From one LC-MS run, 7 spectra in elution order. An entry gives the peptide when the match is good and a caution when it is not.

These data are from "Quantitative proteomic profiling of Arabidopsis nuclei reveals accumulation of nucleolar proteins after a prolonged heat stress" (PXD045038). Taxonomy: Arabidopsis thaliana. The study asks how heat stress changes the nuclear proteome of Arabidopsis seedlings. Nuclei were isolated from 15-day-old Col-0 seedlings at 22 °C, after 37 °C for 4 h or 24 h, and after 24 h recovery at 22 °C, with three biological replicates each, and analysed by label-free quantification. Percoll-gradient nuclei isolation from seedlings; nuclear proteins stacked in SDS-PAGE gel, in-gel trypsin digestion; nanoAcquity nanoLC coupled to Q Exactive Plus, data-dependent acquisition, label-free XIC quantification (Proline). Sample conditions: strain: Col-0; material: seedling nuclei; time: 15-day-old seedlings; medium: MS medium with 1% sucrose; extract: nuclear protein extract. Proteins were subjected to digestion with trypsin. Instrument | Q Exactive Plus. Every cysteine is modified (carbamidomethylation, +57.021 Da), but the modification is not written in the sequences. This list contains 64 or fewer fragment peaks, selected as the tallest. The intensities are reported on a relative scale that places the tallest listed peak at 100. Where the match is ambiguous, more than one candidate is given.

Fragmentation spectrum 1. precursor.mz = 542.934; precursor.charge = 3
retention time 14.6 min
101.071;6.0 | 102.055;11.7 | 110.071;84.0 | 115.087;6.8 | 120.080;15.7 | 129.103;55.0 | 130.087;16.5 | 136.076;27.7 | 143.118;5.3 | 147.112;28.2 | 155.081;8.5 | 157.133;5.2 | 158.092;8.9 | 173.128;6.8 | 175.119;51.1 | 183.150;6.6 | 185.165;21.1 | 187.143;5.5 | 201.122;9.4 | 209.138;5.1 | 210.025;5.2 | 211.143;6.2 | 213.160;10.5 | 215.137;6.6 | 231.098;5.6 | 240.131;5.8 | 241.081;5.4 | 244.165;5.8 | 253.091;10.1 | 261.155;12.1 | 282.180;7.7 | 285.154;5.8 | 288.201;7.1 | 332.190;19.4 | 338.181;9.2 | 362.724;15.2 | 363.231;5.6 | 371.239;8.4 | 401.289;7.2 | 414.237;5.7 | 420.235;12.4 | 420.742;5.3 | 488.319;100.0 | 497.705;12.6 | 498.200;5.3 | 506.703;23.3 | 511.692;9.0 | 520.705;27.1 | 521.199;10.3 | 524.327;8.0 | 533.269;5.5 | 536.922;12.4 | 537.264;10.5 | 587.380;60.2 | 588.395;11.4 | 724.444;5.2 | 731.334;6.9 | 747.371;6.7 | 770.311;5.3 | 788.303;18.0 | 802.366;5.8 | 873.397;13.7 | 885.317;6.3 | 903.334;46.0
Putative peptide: EESRGNDDHVSLIR, probability 0.99
Peak labels:
y1+	175.12
y2+	288.20
y3+	401.29
y4+	488.32
y5+	587.38
y6+	724.44
y6++	362.72
y7++	420.24
b7+	788.30
b8+	903.33
b9++	520.71
y1-NH3+	158.09
b2-H2O+	241.08
b7-H2O+	770.31
b8-H2O+	885.32
b9-H2O++	511.69
a1+	102.06
a2+	231.10
precursor-H2O+++	536.92
precursor-NH3+++	537.26
int. SL-CO	173.13
int. SL	201.12
int. DH	253.09
imm. H	110.07

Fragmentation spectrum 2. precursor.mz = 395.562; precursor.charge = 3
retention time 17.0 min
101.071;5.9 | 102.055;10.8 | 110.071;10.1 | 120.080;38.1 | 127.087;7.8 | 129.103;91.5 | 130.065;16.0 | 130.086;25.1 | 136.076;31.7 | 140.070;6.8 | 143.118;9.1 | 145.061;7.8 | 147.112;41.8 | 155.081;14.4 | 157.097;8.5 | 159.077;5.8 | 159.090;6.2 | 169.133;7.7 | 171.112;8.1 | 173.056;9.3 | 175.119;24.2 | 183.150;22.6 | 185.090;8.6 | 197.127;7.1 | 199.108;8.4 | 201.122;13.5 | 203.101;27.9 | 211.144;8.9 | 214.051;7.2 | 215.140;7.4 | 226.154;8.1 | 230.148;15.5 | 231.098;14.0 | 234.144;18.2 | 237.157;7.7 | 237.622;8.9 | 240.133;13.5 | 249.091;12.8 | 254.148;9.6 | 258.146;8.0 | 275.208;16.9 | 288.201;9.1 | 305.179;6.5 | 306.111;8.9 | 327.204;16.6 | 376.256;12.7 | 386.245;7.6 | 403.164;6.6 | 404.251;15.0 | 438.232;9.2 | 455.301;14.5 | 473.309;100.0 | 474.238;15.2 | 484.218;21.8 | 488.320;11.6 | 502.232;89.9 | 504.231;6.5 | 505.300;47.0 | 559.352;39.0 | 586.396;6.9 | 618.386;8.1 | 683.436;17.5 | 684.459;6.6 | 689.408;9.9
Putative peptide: TM(ox)GPVPLPTKK, probability 0.99
Peak labels:
y1+	147.11
y2+	275.21
y3+	376.26
y4+	473.31
y4++	237.16
y5+	586.40
y6+	683.44
b2+	249.09
b3+	306.11
b4+	403.16
b5+	502.23
y1-H2O+	129.10
y1-NH3+	130.09
y4-H2O+	455.30
b2-CH4SO+	185.09
b5-CH4SO+	438.23
b5-H2O+	484.22
a5+	474.24
int. GPV	254.15
int. PTK	327.20

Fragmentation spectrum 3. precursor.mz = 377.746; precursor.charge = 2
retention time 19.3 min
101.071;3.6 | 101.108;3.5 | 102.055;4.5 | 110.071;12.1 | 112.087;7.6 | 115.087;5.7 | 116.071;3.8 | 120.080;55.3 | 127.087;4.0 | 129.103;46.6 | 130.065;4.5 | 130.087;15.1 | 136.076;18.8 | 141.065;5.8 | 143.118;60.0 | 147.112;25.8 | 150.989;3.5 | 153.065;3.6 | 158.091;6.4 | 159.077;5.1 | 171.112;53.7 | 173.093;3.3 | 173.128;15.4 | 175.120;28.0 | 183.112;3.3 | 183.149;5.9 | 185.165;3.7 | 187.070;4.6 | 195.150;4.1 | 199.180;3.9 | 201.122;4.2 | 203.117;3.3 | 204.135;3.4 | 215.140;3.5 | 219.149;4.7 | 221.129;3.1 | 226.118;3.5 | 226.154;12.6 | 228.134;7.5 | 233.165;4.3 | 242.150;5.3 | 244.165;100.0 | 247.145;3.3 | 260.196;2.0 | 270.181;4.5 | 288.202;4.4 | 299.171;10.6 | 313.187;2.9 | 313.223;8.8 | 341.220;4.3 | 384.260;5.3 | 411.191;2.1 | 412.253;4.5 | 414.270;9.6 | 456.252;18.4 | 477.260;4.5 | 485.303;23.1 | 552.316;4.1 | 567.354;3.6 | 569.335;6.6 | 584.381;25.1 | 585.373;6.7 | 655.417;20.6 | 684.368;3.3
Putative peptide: VAVAGIPK, probability 0.99
Peak labels:
y1+	147.11
y2+	244.17
y4+	414.27
y5+	485.30
y6+	584.38
y7+	655.42
b2+	171.11
b3+	270.18
b4+	341.22
y1-H2O+	129.10
y1-NH3+	130.09
y2-H2O+	226.15
y6-NH3+	567.35
a2+	143.12
a4+	313.22
int. VAG	228.13
int. AVA	242.15
int. AVAG	299.17
imm. K	101.11

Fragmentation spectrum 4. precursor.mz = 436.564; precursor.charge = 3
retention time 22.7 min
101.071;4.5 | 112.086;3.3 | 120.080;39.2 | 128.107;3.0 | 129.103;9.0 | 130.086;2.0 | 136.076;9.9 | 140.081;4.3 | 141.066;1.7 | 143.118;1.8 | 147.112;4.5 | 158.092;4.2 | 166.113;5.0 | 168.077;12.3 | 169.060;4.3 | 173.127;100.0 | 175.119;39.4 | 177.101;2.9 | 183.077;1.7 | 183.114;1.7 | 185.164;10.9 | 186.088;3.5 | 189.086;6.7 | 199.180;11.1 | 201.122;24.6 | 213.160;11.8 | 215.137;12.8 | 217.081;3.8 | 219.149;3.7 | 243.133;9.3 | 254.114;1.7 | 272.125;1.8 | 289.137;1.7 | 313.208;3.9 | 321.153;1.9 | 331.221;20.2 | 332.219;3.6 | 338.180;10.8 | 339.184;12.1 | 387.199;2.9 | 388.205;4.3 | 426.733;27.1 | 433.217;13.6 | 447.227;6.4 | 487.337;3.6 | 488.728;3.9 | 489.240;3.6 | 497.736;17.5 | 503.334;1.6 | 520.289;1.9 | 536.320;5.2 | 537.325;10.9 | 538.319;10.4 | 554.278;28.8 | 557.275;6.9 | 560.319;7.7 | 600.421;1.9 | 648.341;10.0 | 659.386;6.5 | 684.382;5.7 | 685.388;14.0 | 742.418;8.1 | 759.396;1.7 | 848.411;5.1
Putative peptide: SLIESGFGADRR, probability 0.90
Peak labels:
y1+	175.12
y2+	331.22
y2++	166.11
y8++	433.22
y9++	497.74
y10++	554.28
b2+	201.12
y1-NH3+	158.09
y2-H2O+	313.21
y5-NH3+	557.28
y8-NH3+	848.41
y9-H2O++	488.73
b2-H2O+	183.11
a2+	173.13
int. ES-CO	189.09
int. IE-CO	215.14
int. ES	217.08
int. IE	243.13
imm. R-NH3	112.09
imm. F	120.08

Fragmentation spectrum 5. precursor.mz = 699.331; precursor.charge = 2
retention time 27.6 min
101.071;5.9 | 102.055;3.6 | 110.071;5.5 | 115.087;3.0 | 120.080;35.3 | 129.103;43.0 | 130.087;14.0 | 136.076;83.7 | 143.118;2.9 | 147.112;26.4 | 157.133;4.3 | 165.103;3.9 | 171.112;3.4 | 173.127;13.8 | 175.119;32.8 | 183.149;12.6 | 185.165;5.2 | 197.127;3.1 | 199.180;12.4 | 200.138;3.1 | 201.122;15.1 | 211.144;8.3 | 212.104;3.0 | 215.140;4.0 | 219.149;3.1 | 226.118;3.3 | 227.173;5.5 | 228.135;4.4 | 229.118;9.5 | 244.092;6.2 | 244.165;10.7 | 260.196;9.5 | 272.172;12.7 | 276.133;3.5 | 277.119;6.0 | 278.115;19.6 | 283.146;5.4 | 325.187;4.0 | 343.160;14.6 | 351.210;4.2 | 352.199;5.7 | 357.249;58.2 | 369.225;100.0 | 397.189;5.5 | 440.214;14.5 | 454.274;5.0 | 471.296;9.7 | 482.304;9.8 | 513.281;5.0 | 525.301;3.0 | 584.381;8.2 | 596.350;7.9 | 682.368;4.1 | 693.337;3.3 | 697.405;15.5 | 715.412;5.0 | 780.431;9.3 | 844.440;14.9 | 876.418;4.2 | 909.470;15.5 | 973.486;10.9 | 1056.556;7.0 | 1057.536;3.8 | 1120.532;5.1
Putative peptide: GGYFEM(ox)TNLPPR, probability 0.50; alternatively GGYFEM(ox)TNIPPR, probability 0.50
Peak labels under the best match:
y1+	175.12
y2+	272.17
y3+	369.23
y4+	482.30
y5+	596.35
y6+	697.41
y7+	844.44
y8+	973.49
y9+	1120.53
b3+	278.12
y3-NH3+	352.20
y9-CH4SO+	1056.56
int. LP-CO	183.15
int. NL-CO	200.14
int. LP	211.14
int. NL	228.14
int. FE	277.12
int. NLP	325.19
imm. E	102.06
imm. F	120.08
imm. Y	136.08

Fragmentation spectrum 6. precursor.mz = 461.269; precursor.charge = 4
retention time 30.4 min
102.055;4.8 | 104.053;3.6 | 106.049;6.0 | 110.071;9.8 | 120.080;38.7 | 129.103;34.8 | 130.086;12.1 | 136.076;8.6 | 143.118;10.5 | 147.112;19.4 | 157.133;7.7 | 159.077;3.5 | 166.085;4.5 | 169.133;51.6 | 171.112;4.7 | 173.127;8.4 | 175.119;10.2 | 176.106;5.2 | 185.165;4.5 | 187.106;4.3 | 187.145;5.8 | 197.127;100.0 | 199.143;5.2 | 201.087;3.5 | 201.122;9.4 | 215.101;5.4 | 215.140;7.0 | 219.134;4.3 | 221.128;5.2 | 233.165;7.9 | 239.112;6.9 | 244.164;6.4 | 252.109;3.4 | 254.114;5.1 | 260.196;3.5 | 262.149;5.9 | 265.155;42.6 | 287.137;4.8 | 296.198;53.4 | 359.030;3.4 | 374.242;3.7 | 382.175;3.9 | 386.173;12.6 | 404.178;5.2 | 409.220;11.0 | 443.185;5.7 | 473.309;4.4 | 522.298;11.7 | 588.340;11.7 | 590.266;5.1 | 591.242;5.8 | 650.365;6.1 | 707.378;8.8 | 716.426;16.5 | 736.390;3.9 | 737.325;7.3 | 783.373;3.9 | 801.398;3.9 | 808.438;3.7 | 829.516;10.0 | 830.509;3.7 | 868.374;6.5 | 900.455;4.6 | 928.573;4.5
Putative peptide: IFTHNSTIVIKDVNLK, probability 0.99
Peak labels:
y1+	147.11
y2+	260.20
y3+	374.24
y4+	473.31
y5+	588.34
y6+	716.43
y7+	829.52
y8+	928.57
b7+	801.40
y1-H2O+	129.10
y1-NH3+	130.09
b7-H2O+	783.37
a2+	233.17
imm. H	110.07
imm. F	120.08

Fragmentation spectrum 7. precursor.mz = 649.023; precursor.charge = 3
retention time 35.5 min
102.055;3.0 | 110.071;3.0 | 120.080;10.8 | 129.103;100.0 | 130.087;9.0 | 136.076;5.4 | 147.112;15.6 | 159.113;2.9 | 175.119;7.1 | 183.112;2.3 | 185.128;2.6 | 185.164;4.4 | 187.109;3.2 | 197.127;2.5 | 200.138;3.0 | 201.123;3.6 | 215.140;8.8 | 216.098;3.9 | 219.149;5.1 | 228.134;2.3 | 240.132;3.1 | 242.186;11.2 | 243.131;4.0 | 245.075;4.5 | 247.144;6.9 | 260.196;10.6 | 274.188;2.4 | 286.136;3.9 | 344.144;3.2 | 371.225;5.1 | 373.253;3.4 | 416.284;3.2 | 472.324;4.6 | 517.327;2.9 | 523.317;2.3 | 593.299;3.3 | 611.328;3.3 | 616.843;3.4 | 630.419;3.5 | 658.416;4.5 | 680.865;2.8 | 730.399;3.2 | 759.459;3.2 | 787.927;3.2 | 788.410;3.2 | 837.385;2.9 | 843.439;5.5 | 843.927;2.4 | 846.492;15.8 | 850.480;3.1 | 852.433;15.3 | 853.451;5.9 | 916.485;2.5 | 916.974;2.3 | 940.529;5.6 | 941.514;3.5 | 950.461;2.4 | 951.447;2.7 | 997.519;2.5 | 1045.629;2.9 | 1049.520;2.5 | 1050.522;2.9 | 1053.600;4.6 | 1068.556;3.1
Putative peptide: LKEDVADEAKSEITGVIK, probability 0.99
Peak labels:
y1+	147.11
y2+	260.20
y4+	416.28
y5+	517.33
y6+	630.42
y7+	759.46
y8+	846.49
y10+	1045.63
y10++	523.32
y13++	680.87
y14++	730.40
y15++	787.93
y16++	852.43
y17++	916.49
y17+++	611.33
b2+	242.19
b3+	371.23
b16++	843.44
y1-H2O+	129.10
y1-NH3+	130.09
y16-NH3++	843.93
int. EDV	344.14
imm. E	102.06